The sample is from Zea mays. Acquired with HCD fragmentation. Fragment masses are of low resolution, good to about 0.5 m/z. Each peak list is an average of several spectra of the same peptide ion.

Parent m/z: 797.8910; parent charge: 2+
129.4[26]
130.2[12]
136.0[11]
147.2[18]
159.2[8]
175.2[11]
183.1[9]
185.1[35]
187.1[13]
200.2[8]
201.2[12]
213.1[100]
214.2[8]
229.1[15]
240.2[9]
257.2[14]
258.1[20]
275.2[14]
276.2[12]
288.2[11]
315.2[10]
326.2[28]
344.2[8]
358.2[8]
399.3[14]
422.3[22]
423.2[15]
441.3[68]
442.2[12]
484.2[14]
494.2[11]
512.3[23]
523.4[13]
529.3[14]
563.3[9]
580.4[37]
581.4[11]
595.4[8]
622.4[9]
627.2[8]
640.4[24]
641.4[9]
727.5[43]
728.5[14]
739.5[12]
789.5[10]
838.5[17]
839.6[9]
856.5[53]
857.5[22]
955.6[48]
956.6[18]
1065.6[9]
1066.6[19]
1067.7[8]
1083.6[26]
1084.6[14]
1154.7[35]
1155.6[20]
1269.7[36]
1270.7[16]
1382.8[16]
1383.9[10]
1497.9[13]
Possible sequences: {"PDLDAQVEFGTFQK": "99%"}
Molecular formula: C72H107N17O24; Calculated mass: 1593.7675 Da; Share of listed intensity explained: 78%
Matched peaks: 147.2 [y1], 275.2 [y2], 422.3 [y3], 523.4 [y4], 580.4 [y5], 727.5 [y6], 856.5 [y7], 955.6 [y8], 1083.6 [y9], 1154.7 [y10], 1269.7 [y11], 1382.8 [y12], 1497.9 [y13], 213.1 [b2], 326.2 [b3], 441.3 [b4], 512.3 [b5], 640.4 [b6], 739.5 [b7], 257.2 [y2-H2O], 258.1 [y2-NH3], 563.3 [y5-NH3], 838.5 [y7-H2O], 1065.6 [y9-H2O], 1066.6 [y9-NH3], 494.2 [b5-H2O], 622.4 [b6-H2O], 185.1 [a2], 484.2 [a5], 442.2 [b4 isotope], 581.4 [y5 isotope], 641.4 [b6 isotope], 728.5 [y6 isotope], 839.6 [y7-H2O isotope], 857.5 [y7 isotope], 956.6 [y8 isotope], 1067.7 [y9-NH3 isotope], 1084.6 [y9 isotope], 1155.6 [y10 isotope], 1270.7 [y11 isotope], 1383.9 [y12 isotope]